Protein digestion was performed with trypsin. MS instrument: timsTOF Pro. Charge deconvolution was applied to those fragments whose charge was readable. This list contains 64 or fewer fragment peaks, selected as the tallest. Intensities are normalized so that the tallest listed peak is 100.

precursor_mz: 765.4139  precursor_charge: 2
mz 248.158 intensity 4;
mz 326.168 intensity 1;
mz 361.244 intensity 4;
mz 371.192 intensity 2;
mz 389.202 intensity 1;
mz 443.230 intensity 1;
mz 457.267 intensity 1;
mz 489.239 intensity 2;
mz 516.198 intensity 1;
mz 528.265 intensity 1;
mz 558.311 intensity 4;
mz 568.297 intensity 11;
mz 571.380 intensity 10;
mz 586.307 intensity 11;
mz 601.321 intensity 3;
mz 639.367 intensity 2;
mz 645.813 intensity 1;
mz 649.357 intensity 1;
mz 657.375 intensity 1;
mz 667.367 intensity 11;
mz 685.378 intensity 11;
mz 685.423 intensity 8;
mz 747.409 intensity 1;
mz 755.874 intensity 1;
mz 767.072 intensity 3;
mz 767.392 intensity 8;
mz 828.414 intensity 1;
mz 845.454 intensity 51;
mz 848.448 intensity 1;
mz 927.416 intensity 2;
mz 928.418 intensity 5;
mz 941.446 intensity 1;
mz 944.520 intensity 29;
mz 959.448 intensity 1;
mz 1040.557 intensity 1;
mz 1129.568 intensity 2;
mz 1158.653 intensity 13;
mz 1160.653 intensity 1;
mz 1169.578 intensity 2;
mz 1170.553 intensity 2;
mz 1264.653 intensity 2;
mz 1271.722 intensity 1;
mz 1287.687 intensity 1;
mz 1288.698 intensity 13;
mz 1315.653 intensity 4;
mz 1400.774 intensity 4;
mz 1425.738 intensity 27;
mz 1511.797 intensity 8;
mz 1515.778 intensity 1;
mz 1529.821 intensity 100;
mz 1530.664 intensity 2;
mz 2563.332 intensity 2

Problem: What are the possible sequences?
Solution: ELEK[hydroxyisobutyryl]VC[Carbamidomethyl]NPIITK
Certainty: 90%

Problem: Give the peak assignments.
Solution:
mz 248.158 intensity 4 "y2";
mz 326.168 intensity 1 "?";
mz 361.244 intensity 4 "y3";
mz 371.192 intensity 2 "?";
mz 389.202 intensity 1 "?";
mz 443.230 intensity 1 "?";
mz 457.267 intensity 1 "int. LEK[hydroxyisobutyryl]";
mz 489.239 intensity 2 "?";
mz 516.198 intensity 1 "?";
mz 528.265 intensity 1 "?";
mz 558.311 intensity 4 "a4";
mz 568.297 intensity 11 "b4-H2O";
mz 571.380 intensity 10 "y5";
mz 586.307 intensity 11 "b4";
mz 601.321 intensity 3 "?";
mz 639.367 intensity 2 "?";
mz 645.813 intensity 1 "?";
mz 649.357 intensity 1 "?";
mz 657.375 intensity 1 "a5";
mz 667.367 intensity 11 "b5-H2O";
mz 685.378 intensity 11 "b5";
mz 685.423 intensity 8 "y6";
mz 747.409 intensity 1 "?";
mz 755.874 intensity 1 "?";
mz 767.072 intensity 3 "?";
mz 767.392 intensity 8 "?";
mz 828.414 intensity 1 "?";
mz 845.454 intensity 51 "y7";
mz 848.448 intensity 1 "?";
mz 927.416 intensity 2 "?";
mz 928.418 intensity 5 "?";
mz 941.446 intensity 1 "b7-H2O";
mz 944.520 intensity 29 "y8";
mz 959.448 intensity 1 "b7";
mz 1040.557 intensity 1 "?";
mz 1129.568 intensity 2 "?";
mz 1158.653 intensity 13 "y9";
mz 1160.653 intensity 1 "?";
mz 1169.578 intensity 2 "b9";
mz 1170.553 intensity 2 "?";
mz 1264.653 intensity 2 "b10-H2O";
mz 1271.722 intensity 1 "?";
mz 1287.687 intensity 1 "y10";
mz 1288.698 intensity 13 "?";
mz 1315.653 intensity 4 "?";
mz 1400.774 intensity 4 "y11";
mz 1425.738 intensity 27 "?";
mz 1511.797 intensity 8 "?";
mz 1515.778 intensity 1 "?";
mz 1529.821 intensity 100 "parent";
mz 1530.664 intensity 2 "?";
mz 2563.332 intensity 2 "?"

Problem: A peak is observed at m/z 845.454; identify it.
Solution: m/z 845.454 = y7; the last 7 residues (CNPIITK), charge 1+.

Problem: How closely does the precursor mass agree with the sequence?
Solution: The error is -2.5 ppm relative to the theoretical m/z of 765.4158.